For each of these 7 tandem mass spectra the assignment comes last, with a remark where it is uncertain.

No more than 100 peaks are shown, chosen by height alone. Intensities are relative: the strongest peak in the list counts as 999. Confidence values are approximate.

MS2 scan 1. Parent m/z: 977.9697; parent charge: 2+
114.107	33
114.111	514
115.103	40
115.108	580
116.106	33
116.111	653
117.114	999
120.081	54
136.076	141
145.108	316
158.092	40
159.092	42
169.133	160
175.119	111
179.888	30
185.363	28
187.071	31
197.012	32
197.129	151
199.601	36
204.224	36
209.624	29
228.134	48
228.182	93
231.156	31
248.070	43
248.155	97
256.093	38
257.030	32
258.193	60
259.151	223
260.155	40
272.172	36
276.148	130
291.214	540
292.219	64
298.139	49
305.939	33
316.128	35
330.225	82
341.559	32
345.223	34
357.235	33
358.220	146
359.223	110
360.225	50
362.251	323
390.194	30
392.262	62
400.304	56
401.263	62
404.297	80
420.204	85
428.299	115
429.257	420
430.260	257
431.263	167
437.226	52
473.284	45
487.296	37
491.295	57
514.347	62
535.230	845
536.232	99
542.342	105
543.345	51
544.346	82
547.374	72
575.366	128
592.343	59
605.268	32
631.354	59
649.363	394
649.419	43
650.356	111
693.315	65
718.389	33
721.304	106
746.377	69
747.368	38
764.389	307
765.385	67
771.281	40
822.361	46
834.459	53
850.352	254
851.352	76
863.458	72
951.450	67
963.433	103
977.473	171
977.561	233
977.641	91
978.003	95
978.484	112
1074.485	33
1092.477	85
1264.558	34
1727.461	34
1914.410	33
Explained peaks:
114.107: tag reporter
114.111: tag reporter
115.103: tag reporter
115.108: tag reporter
116.106: tag reporter
116.111: tag reporter
117.114: tag reporter
145.108: cleaved tag
159.092: Imm-W
248.155: a1
276.148: b1
291.214: y1
292.219: y1 isotope
316.128: int WE
345.223: y2-NH3
362.251: y2
420.204: b3
473.284: y3-H2O
491.295: y3
535.230: b4
536.232: b4 isotope
592.343: y4
631.354: y5-H2O
649.363: y5
693.315: a5
721.304: b5
746.377: y6-H2O
747.368: y6-NH3
764.389: y6
822.361: a6
850.352: b6
851.352: b6 isotope
863.458: y7
963.433: b7
1092.477: b8
Interpretation: [iTRAQ4plex]-MSGDWELEVN[Deamidated]GTEAK[iTRAQ4plex]
Match confidence: 90%
Intensity explained: 58%
Organism: Mus musculus

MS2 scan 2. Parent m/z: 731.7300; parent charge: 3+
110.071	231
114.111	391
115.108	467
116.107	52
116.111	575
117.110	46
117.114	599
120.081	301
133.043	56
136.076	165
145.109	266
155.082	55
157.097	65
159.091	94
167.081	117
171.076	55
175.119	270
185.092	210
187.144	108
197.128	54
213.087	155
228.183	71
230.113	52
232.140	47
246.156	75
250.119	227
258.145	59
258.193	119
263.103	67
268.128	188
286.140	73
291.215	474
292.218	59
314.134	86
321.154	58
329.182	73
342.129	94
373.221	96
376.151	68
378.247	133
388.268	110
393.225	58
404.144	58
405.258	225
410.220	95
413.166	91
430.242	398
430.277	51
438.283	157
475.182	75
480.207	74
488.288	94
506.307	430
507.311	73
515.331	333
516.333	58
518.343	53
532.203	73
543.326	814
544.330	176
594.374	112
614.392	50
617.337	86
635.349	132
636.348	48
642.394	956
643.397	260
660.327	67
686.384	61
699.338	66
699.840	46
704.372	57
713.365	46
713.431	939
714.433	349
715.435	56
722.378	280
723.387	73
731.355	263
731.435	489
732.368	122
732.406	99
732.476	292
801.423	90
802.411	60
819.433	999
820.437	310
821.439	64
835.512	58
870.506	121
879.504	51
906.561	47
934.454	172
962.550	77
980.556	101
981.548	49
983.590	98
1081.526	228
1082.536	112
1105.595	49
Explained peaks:
114.111: tag reporter
115.108: tag reporter
116.107: tag reporter
116.111: tag reporter
117.110: tag reporter
117.114: tag reporter
120.081: Imm-F
145.109: cleaved tag
157.097: int PS-CO
167.081: int PS-H2O
185.092: int PS
213.087: int DP
258.193: b1
263.103: int FD
286.140: int N[Deamidated]GI
291.215: y1
292.218: y1 isotope
314.134: int PSE
373.221: b2
405.258: y2
410.220: y6++
430.242: b3
506.307: y3
507.311: y3 isotope
515.331: a4
516.333: a4 isotope
543.326: b4
544.330: b4 isotope
617.337: y4-H2O
635.349: y4
636.348: y4 isotope
642.394: b5
643.397: b5 isotope
704.372: y5-H2O
713.431: b6
714.433: b6 isotope
715.435: b6 2nd isotope
722.378: y5
723.387: y5 isotope
801.423: y6-H2O
802.411: y6-NH3
819.433: y6
820.437: y6 isotope
821.439: y6 2nd isotope
879.504: b8-H2O
934.454: y7
980.556: b9-H2O
1081.526: y8
1082.536: y8 isotope
Interpretation: [iTRAQ4plex]-IN[Deamidated]GIVAPSTIFDPSETNK[iTRAQ4plex] picked at isotope +1
Match confidence: 90%
Intensity explained: 70%
Organism: Mus musculus

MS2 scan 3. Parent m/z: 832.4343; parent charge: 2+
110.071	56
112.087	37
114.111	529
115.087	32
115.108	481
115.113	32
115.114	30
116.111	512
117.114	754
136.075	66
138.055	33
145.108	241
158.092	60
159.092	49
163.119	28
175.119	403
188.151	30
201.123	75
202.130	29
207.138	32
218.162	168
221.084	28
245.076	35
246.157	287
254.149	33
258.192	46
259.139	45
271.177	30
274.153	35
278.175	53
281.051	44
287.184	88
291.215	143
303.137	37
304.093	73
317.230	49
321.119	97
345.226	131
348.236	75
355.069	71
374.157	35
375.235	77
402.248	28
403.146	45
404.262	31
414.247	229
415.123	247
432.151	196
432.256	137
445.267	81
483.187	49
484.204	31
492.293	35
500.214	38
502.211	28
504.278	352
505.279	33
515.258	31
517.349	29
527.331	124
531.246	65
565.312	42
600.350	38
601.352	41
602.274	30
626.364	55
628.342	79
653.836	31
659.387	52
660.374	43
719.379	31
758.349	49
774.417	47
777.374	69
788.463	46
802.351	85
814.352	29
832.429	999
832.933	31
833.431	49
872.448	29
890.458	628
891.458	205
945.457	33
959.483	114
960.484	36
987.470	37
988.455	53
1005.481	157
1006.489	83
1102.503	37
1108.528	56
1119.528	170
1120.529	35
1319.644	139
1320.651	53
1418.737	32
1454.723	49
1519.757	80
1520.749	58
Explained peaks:
112.087: Imm-R-NH3
114.111: tag reporter
115.108: tag reporter
115.113: tag reporter
115.114: tag reporter
116.111: tag reporter
117.114: tag reporter
145.108: cleaved tag
158.092: y1-NH3
175.119: y1
201.123: int SL
218.162: a1
245.076: int DE
246.157: b1
259.139: y2-NH3
317.230: a2
345.226: b2
375.235: y3
403.146: int SADE
404.262: a3
414.247: b3-H2O
432.256: b3
504.278: y4
505.279: y4 isotope
527.331: b4-H2O
602.274: y5-NH3
659.387: b5
774.417: b6
777.374: y7
832.429: parent++
832.933: parent++ isotope
833.431: parent++ 2nd isotope
872.448: y8-H2O
890.458: y8
891.458: y8 isotope
987.470: y9-H2O
988.455: y9-NH3
1005.481: y9
1006.489: y9 isotope
1102.503: y10-NH3
1119.528: y10
1120.529: y10 isotope
1319.644: y12
1320.651: y12 isotope
Interpretation: [iTRAQ4plex]-TVSLNN[Deamidated]LSADEVTR
Match confidence: 99%
Intensity explained: 71%
Organism: Mus musculus

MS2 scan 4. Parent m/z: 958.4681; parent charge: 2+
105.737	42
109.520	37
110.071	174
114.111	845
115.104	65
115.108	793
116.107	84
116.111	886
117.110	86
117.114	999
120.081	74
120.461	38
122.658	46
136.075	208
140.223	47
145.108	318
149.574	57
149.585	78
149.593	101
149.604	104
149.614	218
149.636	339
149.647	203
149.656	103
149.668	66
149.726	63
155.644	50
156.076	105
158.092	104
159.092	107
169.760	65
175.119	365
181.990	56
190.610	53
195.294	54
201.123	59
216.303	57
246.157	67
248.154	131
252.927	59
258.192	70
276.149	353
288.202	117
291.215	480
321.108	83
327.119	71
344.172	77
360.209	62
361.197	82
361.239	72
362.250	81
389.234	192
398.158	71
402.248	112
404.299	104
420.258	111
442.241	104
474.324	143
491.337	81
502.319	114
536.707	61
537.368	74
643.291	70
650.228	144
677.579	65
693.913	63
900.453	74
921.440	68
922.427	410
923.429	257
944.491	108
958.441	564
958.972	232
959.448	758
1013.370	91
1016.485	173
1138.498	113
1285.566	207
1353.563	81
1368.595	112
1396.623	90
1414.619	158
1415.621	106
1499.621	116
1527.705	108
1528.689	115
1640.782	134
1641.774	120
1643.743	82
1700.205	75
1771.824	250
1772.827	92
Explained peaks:
114.111: tag reporter
115.104: tag reporter
115.108: tag reporter
116.107: tag reporter
116.111: tag reporter
117.110: tag reporter
117.114: tag reporter
120.081: Imm-F
136.075: Imm-Y
145.108: cleaved tag
248.154: a1
276.149: b1
291.215: y1
361.239: a2
389.234: b2
402.248: y2-H2O
420.258: y2
474.324: a3
502.319: b3
643.291: y9++
900.453: y6
1016.485: b7
1138.498: y8
1285.566: y9
1396.623: y10-H2O
1414.619: y10
1415.621: y10 isotope
1527.705: y11
1640.782: y12
1641.774: y12 isotope
Interpretation: [iTRAQ4plex]-MLLEFTDTSYEEK[iTRAQ4plex] plus a sodium ion in place of a proton (+21.982 Da), site not determined
Match confidence: 90%
Organism: Mus musculus

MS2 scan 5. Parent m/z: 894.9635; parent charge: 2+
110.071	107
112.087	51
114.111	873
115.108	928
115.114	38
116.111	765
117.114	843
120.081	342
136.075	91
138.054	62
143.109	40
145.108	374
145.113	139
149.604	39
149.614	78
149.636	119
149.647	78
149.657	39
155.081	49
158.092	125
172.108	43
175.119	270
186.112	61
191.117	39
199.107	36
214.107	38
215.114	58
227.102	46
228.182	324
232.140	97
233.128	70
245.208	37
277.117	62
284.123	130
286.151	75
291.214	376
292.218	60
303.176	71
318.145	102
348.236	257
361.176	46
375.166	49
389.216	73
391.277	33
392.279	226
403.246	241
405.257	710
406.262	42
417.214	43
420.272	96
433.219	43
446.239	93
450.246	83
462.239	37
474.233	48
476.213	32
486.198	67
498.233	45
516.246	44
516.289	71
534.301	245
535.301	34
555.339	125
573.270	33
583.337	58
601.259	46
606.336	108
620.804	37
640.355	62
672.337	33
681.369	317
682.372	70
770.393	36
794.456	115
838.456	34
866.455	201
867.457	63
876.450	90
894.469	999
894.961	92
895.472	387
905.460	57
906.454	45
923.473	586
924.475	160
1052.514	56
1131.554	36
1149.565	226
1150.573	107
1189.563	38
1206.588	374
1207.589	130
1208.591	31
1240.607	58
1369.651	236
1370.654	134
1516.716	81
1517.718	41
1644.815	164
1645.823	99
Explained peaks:
112.087: Imm-R-NH3
114.111: tag reporter
115.108: tag reporter
115.114: tag reporter
116.111: tag reporter
117.114: tag reporter
120.081: Imm-F
136.075: Imm-Y
145.108: cleaved tag
155.081: int GP
158.092: y1-NH3
175.119: y1
199.107: int PE-CO
215.114: y2-NH3
227.102: int PE
232.140: y2
245.208: a1
284.123: int GPE
286.151: y3-NH3
303.176: y3
318.145: int YGP
375.166: int GPYG
392.279: a2
403.246: b2-NH3
417.214: int PYGV
420.272: b2
433.219: y4-NH3
450.246: y4
462.239: b7++
555.339: a3
583.337: b3
601.259: int PEGPYG
606.336: y6
620.804: b10++
640.355: b4
770.393: b13-H2O++
838.456: a6
866.455: b6
867.457: b6 isotope
894.961: parent++
895.472: a7
905.460: b7-H2O
923.473: b7
924.475: b7 isotope
1052.514: y10
1131.554: y11-H2O
1149.565: y11
1150.573: y11 isotope
1189.563: y12-NH3
1206.588: y12
1207.589: y12 isotope
1208.591: y12 2nd isotope
1240.607: b10
1369.651: y13
1370.654: y13 isotope
1516.716: y14
1517.718: y14 isotope
Interpretation: [iTRAQ4plex]-KFYGPEGPYGVFAGR
Match confidence: 90%
Close rivals: K[iTRAQ4plex]FYGPEGPYGVFAGR, probability 5%
These differ only in where the modification sits.
Intensity explained: 64%
Organism: Mus musculus

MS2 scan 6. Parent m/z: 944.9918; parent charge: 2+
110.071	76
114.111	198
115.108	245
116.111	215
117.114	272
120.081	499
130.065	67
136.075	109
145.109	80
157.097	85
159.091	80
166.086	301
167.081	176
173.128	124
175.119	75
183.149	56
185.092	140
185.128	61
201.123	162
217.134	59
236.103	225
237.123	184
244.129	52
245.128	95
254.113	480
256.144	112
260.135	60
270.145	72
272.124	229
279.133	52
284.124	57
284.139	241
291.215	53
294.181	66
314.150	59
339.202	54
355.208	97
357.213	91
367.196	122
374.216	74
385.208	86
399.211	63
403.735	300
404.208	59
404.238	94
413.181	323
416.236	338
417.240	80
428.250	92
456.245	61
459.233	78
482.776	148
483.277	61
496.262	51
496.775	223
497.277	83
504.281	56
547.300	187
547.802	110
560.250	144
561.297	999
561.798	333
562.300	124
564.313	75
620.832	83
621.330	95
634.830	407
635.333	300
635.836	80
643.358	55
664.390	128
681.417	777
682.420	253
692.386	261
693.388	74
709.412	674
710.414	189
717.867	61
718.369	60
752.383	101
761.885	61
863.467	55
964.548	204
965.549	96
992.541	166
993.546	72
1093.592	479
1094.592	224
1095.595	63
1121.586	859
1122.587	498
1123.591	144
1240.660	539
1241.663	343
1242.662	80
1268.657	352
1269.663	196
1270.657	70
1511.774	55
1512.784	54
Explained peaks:
114.111: tag reporter
115.108: tag reporter
116.111: tag reporter
117.114: tag reporter
120.081: Imm-F
145.109: cleaved tag
157.097: int PS-CO
159.091: Imm-W
166.086: y1
167.081: int PS-H2O
173.128: int SL-CO
185.092: int PS
185.128: int LA
201.123: int SL
217.134: int FP-CO
237.123: y2
245.128: int FP
254.113: int PSS-H2O
256.144: int PW-CO
260.135: b1
272.124: int PSS
284.139: int PW
294.181: int PPV
385.208: int PSSL
399.211: b2-NH3
413.181: int PWE
416.236: b2
417.240: b2 isotope
456.245: int PSSLA
496.262: b3-NH3
496.775: b7++
497.277: b7++ isotope
560.250: int PWEF
561.297: b8++
561.798: b8++ isotope
562.300: b8++ 2nd isotope
621.330: y6
634.830: b9++
635.333: b9++ isotope
635.836: b9++ 2nd isotope
681.417: a5
682.420: a5 isotope
692.386: b5-NH3
693.388: b5-NH3 isotope
709.412: b5
710.414: b5 isotope
717.867: b11-H2O++
718.369: b11-H2O++ isotope
964.548: a7
965.549: a7 isotope
992.541: b7
993.546: b7 isotope
1093.592: a8
1094.592: a8 isotope
1095.595: a8 2nd isotope
1121.586: b8
1122.587: b8 isotope
1123.591: b8 2nd isotope
1240.660: a9
1241.663: a9 isotope
1242.662: a9 2nd isotope
1268.657: b9
1269.663: b9 isotope
1270.657: b9 2nd isotope
Interpretation: [iTRAQ4plex]-DRPPVPWEFPSSLAF
Match confidence: 99%
Intensity explained: 82%
Organism: Mus musculus

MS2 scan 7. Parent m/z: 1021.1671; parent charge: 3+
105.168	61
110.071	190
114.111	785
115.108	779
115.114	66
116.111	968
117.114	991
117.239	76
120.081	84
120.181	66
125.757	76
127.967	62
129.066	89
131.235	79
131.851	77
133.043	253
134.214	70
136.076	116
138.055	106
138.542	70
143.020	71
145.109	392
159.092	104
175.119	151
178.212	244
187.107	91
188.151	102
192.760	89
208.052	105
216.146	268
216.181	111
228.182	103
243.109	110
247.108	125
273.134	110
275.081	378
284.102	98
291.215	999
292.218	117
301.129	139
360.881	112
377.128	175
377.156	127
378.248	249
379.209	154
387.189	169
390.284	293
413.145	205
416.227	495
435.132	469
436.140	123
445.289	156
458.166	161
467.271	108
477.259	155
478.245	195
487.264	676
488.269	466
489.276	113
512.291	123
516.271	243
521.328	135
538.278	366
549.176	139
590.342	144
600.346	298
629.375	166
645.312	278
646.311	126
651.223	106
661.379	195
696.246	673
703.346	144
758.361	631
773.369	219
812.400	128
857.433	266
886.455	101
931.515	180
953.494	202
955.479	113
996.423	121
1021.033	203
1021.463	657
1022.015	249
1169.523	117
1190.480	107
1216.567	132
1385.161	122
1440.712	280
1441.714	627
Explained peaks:
110.071: Imm-H
114.111: tag reporter
115.108: tag reporter
115.114: tag reporter
116.111: tag reporter
117.114: tag reporter
120.081: Imm-F
133.043: Imm-C(cam)
136.076: Imm-Y
145.109: cleaved tag
188.151: a1
216.146: b1
291.215: y1
292.218: y1 isotope
379.209: b2
387.189: b5++
390.284: y2
478.245: b7-H2O++
516.271: b3
521.328: y3
645.312: b4
646.311: b4 isotope
773.369: b5
886.455: b6
955.479: b7-H2O
Interpretation: [iTRAQ4plex]-AYHEQLSVAEITSSC[Carbamidomethyl]FEP[Oxidation]NSQMVK[iTRAQ4plex] picked at isotope +2
Match confidence: 60%
Close rivals: [iTRAQ4plex]-AYHEQLSVAEITSSC[Carbamidomethyl]FEPNSQM[Oxidation]VK[iTRAQ4plex] picked at isotope +2, probability 15%; another sequence or form, probability 25%
These differ only in where the modification sits.

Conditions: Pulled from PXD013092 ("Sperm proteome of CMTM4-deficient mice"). Species sampled: Mus musculus. Sample details: material: sperm; itraq mix: Cmtm4 knockout and wild type. Proteins were digested with trypsin. Mass spectrometer: Q Exactive.